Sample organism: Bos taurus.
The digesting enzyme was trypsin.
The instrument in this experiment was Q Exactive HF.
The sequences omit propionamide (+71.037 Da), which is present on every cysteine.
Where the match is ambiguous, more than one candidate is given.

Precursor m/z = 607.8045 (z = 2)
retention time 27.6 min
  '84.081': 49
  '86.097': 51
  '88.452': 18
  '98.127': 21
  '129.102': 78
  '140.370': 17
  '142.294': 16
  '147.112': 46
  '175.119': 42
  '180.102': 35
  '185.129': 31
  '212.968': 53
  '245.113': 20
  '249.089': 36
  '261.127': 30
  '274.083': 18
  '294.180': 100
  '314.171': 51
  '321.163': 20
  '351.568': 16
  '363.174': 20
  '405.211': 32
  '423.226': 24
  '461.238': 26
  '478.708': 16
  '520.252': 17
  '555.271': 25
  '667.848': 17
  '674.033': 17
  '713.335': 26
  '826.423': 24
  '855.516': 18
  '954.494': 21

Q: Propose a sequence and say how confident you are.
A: {"IM(ox)QLSAPHCK": "99%"}

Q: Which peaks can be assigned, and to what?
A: y1-H2O+ 129.102 | immonium L/I 86.097 | immonium K-NH3 84.081 | y1+ 147.112 | b2+ 261.127 | y6+ 713.335 | y4+ 555.271 | y7+ 826.423 | y8+ 954.494 | y2+ 321.163

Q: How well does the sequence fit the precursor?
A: Error in ppm: -0.2 (calculated m/z 607.8047).